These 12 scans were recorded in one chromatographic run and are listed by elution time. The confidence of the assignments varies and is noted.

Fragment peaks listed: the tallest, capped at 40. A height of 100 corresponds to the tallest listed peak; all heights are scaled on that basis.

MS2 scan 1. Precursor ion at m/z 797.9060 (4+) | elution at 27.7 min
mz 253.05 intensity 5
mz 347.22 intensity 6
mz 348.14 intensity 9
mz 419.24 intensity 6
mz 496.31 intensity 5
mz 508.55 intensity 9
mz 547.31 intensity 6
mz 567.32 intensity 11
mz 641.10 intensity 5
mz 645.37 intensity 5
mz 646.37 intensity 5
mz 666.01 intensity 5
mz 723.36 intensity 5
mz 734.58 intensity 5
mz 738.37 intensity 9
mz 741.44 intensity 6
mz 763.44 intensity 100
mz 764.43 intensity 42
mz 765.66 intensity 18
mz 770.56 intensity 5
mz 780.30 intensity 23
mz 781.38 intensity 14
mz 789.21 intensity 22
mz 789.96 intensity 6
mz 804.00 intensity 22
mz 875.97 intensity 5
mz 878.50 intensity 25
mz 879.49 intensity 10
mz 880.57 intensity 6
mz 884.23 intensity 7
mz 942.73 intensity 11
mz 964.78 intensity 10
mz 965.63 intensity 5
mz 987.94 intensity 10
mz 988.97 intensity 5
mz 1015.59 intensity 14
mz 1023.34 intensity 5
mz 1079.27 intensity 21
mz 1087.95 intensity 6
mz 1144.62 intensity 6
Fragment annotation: 567.32 (y5), 763.44 (y7 +PV), 878.50 (y8 +D), 1015.59 (y9 +H), 508.55 (y9²⁺), 1144.62 (y10 +E), 987.94 (y26³⁺), 1023.34 (b18²⁺), 347.22 (b3-H2O), 348.14 (b3-NH3), 547.31 (b5-NH3), 645.37 (b6-H2O), 964.78 (b17-H2O²⁺), 764.43 (y7 13C), 879.49 (y8 13C)
Matches:
  QVHAQVSSHQRPNTVIYVEHDPVYTAGR (90%)

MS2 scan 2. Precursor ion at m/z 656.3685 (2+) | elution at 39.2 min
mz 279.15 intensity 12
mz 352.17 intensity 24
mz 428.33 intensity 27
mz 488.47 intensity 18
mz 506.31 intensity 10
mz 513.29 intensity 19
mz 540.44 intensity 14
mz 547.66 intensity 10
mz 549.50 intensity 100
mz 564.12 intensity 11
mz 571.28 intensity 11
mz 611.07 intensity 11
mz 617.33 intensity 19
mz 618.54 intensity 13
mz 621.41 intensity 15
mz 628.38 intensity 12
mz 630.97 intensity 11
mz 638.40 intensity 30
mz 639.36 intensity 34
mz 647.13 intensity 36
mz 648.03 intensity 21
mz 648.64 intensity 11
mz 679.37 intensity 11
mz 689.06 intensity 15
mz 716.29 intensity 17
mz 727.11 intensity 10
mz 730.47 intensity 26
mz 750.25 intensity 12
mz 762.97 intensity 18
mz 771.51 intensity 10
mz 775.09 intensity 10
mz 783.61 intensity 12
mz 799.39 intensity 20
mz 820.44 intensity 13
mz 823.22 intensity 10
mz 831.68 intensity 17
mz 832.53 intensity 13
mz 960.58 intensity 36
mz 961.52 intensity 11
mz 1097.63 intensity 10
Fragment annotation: 488.47 (y4), 617.33 (y5 +E), 730.47 (y6 +L), 831.68 (y7 +T), 960.58 (y8 +E), 1097.63 (y9 +H), 549.50 (y9²⁺), 352.17 (b3 +TLH), 647.13 (p-H2O²⁺), 961.52 (y8 13C)
Matches:
  TLHETLEVLTR (99%)

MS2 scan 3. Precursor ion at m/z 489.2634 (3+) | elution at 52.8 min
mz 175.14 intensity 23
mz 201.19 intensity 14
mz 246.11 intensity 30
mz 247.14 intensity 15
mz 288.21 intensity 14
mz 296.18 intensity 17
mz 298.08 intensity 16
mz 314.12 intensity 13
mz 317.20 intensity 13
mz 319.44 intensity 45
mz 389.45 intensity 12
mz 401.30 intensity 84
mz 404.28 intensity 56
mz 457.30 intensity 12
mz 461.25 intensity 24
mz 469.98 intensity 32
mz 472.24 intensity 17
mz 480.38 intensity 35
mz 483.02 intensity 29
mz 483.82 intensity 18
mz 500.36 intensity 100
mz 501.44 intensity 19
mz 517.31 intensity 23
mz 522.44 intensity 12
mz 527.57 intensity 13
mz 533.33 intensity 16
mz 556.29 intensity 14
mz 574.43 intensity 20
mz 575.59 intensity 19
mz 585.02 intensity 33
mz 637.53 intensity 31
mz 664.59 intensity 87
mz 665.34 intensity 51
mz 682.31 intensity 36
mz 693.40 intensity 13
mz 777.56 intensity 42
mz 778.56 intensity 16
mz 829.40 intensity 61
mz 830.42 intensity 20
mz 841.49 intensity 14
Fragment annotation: 175.14 (y1 +R), 288.21 (y2 +L), 401.30 (y3 +L), 201.19 (y3²⁺), 500.36 (y4 +V), 637.53 (y5 +H), 841.49 (y7 +GF), 527.57 (y9²⁺ +VL), 585.02 (y10²⁺ +D), 665.34 (y11²⁺ +C(cam)), 298.08 (b2 +HC(cam)), 682.31 (b6), 829.40 (b7 +F), 533.33 (b9²⁺ +HV), 501.44 (y4 13C), 830.42 (b7 13C)
Matches:
  HC(cam)DVLGFHVLLR (99%)

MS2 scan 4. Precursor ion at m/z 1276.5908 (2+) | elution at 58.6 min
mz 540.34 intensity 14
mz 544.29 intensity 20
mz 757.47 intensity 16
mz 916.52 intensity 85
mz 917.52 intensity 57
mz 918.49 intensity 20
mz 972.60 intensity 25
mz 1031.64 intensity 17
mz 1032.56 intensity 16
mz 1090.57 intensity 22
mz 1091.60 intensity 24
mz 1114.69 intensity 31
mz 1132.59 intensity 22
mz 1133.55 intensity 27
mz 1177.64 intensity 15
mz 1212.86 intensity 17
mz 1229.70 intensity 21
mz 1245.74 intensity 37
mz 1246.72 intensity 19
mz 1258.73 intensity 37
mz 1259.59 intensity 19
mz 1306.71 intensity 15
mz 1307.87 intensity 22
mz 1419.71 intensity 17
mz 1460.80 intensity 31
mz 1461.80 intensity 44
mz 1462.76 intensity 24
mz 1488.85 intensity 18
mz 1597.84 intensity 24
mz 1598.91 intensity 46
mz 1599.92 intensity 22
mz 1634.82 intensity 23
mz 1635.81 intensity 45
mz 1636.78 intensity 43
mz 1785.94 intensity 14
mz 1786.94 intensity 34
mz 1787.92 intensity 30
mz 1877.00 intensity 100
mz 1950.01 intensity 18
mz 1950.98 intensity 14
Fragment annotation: 540.34 (y4), 916.52 (y7 +TQF), 1031.64 (y8 +D), 1132.59 (y9 +T), 1245.74 (y10 +L), 1461.80 (y12 +SQ(deam)), 1598.91 (y13 +H), 1786.94 (y15 +GM), 1950.01 (y16 +Y), 1090.57 (b9), 1177.64 (b10 +S), 1306.71 (b11 +Q(deam)), 1419.71 (b12 +L), 1635.81 (b14 +TD), 917.52 (y7 13C), 1246.72 (y10 13C), 1462.76 (y12 13C), 1599.92 (y13 13C), 1636.78 (b14 13C), 1787.92 (y15 13C), 1950.98 (y16 13C)
Matches:
  GWNLMYGMHSQ(deam)LTDTQFHDLR selected as M+1 (50%)
  GWNLMYGMHSQLTDTQFHDLR selected as M+2 (25%)
  GWNLMYGMHSQLTDTQ(deam)FHDLR selected as M+1 (5%)
  GWN(deam)LMYGMHSQLTDTQFHDLR selected as M+1 (5%)

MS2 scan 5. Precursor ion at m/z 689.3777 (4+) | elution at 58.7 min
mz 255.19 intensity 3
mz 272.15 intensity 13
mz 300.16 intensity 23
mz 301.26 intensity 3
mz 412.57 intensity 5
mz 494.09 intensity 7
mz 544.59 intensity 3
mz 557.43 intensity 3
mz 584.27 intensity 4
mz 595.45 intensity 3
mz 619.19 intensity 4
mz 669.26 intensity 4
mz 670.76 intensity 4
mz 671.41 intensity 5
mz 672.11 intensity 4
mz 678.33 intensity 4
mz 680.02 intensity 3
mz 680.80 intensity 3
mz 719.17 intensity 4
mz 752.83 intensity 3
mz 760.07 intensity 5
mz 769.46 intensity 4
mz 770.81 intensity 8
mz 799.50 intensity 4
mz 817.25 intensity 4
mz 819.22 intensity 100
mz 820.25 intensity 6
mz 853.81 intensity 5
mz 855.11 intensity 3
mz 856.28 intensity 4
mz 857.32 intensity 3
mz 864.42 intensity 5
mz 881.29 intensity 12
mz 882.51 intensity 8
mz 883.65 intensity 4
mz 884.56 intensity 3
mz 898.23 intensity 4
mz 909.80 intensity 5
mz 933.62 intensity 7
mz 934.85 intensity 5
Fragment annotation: nothing assigned
Matches: no reliable match

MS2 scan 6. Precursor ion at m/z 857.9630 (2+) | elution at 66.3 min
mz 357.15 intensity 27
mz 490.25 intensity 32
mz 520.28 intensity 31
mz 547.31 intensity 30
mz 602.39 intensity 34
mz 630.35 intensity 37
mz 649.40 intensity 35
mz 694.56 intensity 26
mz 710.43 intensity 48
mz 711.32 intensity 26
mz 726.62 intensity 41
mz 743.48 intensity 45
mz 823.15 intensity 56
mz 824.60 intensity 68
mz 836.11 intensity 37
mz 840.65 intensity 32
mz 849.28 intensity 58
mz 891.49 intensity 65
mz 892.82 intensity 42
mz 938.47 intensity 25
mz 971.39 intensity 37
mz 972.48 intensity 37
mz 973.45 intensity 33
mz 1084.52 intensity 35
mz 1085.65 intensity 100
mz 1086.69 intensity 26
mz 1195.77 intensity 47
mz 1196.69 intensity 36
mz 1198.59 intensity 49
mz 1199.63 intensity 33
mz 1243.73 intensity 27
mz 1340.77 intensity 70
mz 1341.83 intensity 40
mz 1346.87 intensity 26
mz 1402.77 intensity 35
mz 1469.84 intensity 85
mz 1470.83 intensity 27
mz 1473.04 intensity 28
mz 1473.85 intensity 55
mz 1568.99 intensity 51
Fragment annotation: 490.25 (y4), 547.31 (y5 +G), 710.43 (y6 +Y), 972.48 (y8 +DF), 1085.65 (y9 +L), 1198.59 (y10 +L), 1402.77 (y12 +GF), 1473.85 (y13 +A), 630.35 (b6), 743.48 (b7 +L), 1340.77 (b12), 1469.84 (b13 +E), 1568.99 (b14 +V), 357.15 (y3-H2O), 849.28 (p-H2O²⁺), 711.32 (y6 13C), 1086.69 (y9 13C), 1199.63 (y10 13C), 1341.83 (b12 13C), 1470.83 (b13 13C)
Matches:
  KIAGFLLDFYGN(deam)EVK (99%)

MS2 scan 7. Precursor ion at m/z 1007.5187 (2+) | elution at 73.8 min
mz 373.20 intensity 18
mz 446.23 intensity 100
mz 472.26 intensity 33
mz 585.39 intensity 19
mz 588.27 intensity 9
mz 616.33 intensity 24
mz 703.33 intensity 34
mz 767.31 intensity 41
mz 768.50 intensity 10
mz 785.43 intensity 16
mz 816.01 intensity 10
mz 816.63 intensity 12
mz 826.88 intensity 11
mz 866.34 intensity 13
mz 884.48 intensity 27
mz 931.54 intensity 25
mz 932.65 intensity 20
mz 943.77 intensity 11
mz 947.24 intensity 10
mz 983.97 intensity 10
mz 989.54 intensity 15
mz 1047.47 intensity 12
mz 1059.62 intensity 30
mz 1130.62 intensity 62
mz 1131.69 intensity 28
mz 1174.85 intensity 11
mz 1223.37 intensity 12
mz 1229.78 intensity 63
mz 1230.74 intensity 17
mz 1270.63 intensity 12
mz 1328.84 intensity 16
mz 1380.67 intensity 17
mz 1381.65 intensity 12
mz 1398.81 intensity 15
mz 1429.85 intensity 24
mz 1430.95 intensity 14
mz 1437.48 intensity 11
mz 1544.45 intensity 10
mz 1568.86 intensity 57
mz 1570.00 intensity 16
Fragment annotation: 446.23 (y4), 616.33 (y6 +GL), 703.33 (y7 +S), 816.63 (y8 +I), 931.54 (y9 +D), 1059.62 (y10 +Q), 1130.62 (y11 +A), 1229.78 (y12 +V), 1328.84 (y13 +V), 1429.85 (y14 +T), 373.20 (b3 +PC(cam)D), 472.26 (b4 +V), 585.39 (b5 +L), 785.43 (b7 +TV), 884.48 (b8 +V), 1398.81 (b13), 1568.86 (b15 +GL), 767.31 (b7-H2O), 1380.67 (b13-H2O), 768.50 (b7-H2O 13C), 1131.69 (y11 13C), 1230.74 (y12 13C), 1381.65 (b13-H2O 13C), 1430.95 (y14 13C), 1570.00 (b15 13C)
Matches:
  PC(cam)DVLTVVAQDISGLPSSR (99%)

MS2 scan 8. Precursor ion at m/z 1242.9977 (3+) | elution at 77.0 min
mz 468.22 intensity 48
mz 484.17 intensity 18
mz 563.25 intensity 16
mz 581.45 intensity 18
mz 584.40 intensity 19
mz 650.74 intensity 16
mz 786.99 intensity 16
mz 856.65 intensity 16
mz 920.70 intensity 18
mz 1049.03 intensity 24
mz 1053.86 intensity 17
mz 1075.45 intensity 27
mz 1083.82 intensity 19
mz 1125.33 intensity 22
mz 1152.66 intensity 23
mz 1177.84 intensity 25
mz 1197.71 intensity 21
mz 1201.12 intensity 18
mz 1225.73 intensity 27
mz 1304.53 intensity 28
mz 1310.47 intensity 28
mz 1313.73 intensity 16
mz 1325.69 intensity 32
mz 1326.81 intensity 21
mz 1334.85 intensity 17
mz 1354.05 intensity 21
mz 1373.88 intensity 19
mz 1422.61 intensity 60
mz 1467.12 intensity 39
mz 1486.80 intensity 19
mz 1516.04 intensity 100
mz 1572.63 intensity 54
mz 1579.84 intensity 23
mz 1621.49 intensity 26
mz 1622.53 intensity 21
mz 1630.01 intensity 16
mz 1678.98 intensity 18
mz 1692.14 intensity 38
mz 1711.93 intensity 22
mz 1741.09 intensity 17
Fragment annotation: 468.22 (y4), 1711.93 (y15), 1310.47 (y24²⁺), 1354.05 (y25²⁺ +S), 1422.61 (y26²⁺ +H), 584.40 (b6), 1373.88 (b13), 1486.80 (b14 +L), 1630.01 (b31²⁺), 1152.66 (y10-NH3), 856.65 (y15²⁺ or b17-H2O²⁺)
Matches:
  SQVGIVIVSHSHELATAAVDLVAQMVSEETRPPVR selected as M+1 (35%)
  SQVGIVIVSHSHELATAAVDLVAQ(deam)MVSEETRPPVR (35%)
  anything else (30%)

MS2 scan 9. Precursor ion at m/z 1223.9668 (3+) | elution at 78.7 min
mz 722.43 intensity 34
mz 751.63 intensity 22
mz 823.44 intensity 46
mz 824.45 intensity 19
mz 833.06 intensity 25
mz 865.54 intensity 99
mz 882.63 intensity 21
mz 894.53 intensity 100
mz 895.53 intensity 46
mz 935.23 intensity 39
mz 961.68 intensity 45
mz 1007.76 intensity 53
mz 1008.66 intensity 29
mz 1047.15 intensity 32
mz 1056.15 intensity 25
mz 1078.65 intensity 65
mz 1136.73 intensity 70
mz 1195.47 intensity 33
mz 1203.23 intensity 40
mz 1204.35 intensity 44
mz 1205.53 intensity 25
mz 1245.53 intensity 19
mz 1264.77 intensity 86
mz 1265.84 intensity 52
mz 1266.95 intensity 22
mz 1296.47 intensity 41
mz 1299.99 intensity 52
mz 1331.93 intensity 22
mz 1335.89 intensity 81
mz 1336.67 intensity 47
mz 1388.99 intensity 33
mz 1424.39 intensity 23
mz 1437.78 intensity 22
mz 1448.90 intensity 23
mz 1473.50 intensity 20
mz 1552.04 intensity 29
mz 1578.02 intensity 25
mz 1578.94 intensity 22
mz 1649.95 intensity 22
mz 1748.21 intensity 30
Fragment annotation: 722.43 (y6), 823.44 (y7 +T), 894.53 (y8 +A), 1007.76 (y9 +I), 1078.65 (y10 +A), 1264.77 (y11 +W), 1335.89 (y12 +A), 1448.90 (y13 +L), 1578.02 (y14 +E), 865.54 (b8), 1136.73 (b11 +ATV), 961.68 (b19²⁺), 1203.23 (b24²⁺), 1296.47 (b25²⁺ +W), 1331.93 (b26²⁺ +A), 1748.21 (b34²⁺), 824.45 (y7 13C), 895.53 (y8 13C), 1008.66 (y9 13C), 1265.84 (y11 13C), 1578.94 (y14 13C)
Matches:
  NARPIVVDATVYHNAGAGDVAELAWAIATGVEYVR selected as M+1 (30%)
  NARPIVVDATVYHN(deam)AGAGDVAELAWAIATGVEYVR (30%)
  N(deam)ARPIVVDATVYHNAGAGDVAELAWAIATGVEYVR (10%)
  anything else (30%)

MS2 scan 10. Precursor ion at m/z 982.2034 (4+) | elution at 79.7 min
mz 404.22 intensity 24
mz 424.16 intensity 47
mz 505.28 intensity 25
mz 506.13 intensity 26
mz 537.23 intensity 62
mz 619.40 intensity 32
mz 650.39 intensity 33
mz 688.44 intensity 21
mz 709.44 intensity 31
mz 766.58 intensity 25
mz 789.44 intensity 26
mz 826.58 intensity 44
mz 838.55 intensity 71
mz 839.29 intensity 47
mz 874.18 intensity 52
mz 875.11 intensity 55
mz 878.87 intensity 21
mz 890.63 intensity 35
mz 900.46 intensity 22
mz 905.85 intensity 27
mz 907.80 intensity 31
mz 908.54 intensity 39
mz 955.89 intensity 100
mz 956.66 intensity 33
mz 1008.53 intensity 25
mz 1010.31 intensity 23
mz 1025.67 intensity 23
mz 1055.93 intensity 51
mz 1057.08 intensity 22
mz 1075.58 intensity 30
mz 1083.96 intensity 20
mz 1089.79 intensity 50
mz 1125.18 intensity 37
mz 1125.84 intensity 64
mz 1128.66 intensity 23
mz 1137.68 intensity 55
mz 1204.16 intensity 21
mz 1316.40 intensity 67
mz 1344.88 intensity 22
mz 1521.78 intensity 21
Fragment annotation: 506.13 (y4), 619.40 (y5 +L), 908.54 (y7 +EC(cam)), 839.29 (y15²⁺), 1055.93 (y19²⁺), 1137.68 (y20²⁺ +Y), 900.46 (b10), 826.58 (b16²⁺), 1089.79 (b20²⁺), 1125.18 (b21²⁺ +A), 1128.66 (y20-H2O²⁺)
Matches:
  RGSGEGADAVNYETIMYEAYAPGSVAMLIEC(cam)LTDN(deam)R selected as M+1 (65%)
  RGSGEGADAVN(deam)YETIMYEAYAPGSVAMLIEC(cam)LTDNR selected as M+1 (15%)
  RGSGEGADAVNYETIMYEAYAPGSVAMLIEC(cam)LTDNR selected as M+2 (5%)

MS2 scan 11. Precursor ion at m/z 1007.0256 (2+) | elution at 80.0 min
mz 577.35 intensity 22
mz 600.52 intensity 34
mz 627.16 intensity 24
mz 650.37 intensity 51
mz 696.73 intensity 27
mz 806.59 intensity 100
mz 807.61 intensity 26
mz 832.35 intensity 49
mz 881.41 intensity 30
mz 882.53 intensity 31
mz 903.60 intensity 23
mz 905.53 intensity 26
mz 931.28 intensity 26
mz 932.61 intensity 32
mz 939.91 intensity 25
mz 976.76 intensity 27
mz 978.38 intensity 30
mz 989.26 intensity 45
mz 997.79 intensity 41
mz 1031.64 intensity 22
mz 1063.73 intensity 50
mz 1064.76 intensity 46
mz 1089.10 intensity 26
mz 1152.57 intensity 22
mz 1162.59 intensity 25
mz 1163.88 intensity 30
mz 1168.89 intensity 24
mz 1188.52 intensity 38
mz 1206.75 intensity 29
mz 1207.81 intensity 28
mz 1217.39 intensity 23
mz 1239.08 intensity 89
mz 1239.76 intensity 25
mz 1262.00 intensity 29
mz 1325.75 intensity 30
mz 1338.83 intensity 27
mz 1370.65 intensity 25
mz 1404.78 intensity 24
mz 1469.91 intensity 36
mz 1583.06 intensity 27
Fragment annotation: 650.37 (y6), 806.59 (y8 +GV), 905.53 (y9 +V), 976.76 (y10 +A), 1063.73 (y11 +S), 1162.59 (y12 +V), 1262.00 (y13 +V), 1206.75 (b11), 997.79 (p-H2O²⁺), 807.61 (y8 13C)
Matches:
  FLC(cam)WGSVVSAVGVGIYAAR selected as M+1 (90%)

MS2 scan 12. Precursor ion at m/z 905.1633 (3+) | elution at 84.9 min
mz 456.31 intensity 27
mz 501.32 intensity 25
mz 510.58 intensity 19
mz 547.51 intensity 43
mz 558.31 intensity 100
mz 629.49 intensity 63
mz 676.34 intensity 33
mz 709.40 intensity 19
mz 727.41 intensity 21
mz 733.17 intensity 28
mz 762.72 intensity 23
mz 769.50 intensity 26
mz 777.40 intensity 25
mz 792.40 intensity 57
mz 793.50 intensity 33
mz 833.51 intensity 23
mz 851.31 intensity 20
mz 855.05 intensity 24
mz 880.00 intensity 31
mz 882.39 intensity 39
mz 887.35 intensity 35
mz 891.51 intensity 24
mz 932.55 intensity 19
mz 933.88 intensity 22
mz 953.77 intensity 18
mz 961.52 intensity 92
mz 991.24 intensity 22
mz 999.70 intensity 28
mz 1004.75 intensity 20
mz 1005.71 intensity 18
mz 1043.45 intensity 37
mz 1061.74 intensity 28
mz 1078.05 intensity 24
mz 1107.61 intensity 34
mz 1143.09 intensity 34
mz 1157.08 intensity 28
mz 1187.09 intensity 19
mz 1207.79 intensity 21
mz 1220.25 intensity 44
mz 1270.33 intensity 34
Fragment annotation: 501.32 (y4), 558.31 (y5 +G), 629.49 (y6 +A), 792.40 (y7 +Y), 891.51 (y8 +V), 1061.74 (y10 +GL), 1157.08 (y23²⁺), 547.51 (b11²⁺), 762.72 (b15²⁺), 855.05 (b18²⁺ +GAG), 961.52 (b20²⁺ +LV), 1078.05 (b22²⁺ +YA), 1220.25 (b25²⁺ +GQV), 793.50 (y7 13C)
Matches:
  RGDAHSGDLALIIGFGAGLVYAGQVVR selected as M+1 (90%)

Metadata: The sample was prepared from Cutibacterium granulosum DSM 20700. For digestion, trypsin was used. Instrument: Orbitrap Fusion Lumos (fragmentation by CID). Fragment masses are of low resolution, good to about 0.5 m/z.